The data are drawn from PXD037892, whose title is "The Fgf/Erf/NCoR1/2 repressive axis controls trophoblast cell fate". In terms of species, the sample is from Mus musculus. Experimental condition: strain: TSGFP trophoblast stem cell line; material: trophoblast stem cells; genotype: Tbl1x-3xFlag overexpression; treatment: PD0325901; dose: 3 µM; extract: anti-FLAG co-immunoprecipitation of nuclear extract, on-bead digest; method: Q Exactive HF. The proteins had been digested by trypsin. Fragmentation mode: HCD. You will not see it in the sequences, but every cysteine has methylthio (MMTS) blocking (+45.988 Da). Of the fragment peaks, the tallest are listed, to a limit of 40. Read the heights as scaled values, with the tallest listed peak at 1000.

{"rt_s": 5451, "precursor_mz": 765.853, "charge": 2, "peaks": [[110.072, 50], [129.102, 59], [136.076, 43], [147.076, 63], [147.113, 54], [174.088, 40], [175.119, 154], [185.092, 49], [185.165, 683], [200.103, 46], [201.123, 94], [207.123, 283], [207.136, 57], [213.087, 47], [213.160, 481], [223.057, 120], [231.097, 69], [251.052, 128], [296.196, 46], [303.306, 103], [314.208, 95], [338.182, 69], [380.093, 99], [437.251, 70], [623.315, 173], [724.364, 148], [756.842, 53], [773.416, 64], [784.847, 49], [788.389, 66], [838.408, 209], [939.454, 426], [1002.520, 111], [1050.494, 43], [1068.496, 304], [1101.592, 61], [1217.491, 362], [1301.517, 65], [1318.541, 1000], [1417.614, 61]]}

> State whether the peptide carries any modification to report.
No, there is none to report.

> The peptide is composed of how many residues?
Residue count: 13.

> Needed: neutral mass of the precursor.
1529.691 Da = 2 × (m/z − 1.00728).

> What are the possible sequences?
1. IVTCETNTGEVYR: 99%

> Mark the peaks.
immonium Y (136.076), y1 (175.119), a2 (185.165), int VT (201.123), int ET-H2O (213.087), b2 (213.160), int TC-CO (223.057), int ET (231.097), int TC (251.052), b3-H2O (296.196), b3 (314.208), y2 (338.182), int TCE (380.093), y3 (437.251), y5 (623.315), y6 (724.364), precursor-H2O²⁺ (756.842), y7 (838.408), y8 (939.454), y9-H2O (1050.494), y9 (1068.496), y10 (1217.491), y11-NH3 (1301.517), y11 (1318.541), y12 (1417.614)

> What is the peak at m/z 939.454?
m/z 939.454 represents y8, namely the last 8 residues (TNTGEVYR), charge 1+.

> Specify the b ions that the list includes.
b2 and b3.